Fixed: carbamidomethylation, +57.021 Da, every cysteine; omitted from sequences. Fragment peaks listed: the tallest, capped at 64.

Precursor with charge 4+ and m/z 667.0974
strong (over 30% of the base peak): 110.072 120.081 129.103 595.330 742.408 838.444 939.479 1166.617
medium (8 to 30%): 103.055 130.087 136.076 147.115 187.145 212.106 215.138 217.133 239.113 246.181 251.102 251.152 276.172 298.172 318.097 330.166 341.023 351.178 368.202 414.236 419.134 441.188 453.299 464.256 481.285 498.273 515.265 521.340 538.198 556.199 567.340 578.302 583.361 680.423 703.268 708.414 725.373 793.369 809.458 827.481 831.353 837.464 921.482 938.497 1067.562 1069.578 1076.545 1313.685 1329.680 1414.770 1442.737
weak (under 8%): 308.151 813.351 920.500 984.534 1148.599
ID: FPNRLNLETIDYLHTSDDFKVK (fairly high)
Modifications: none
Chemical formula: C121H185N31O37
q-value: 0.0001
Source protein: Galectin (LGALS1, G1TPZ1)
Residues: 108-129
Organism: Oryctolagus cuniculus
Ions assigned:
147.115	y1
246.181	y2
521.340	y4
838.444	y7
939.479	y8
1076.545	y9
515.265	b4
742.408	b6
984.534	b8
1313.685	b11
129.103	y1-18
130.087	y1-17
921.482	y8-18
725.373	b6-17
837.464	b7-18
1067.562	b9-18
217.133	a2
330.166	internal TID
595.330	internal PNRLN
708.414	internal PNRLNL
110.072	imm. H
120.081	imm. F
136.076	imm. Y

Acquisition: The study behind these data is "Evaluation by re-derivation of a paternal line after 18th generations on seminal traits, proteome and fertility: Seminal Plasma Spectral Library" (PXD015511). Species: Oryctolagus cuniculus. Enzyme used for proteolysis: trypsin. Source instrument: TripleTOF 5600.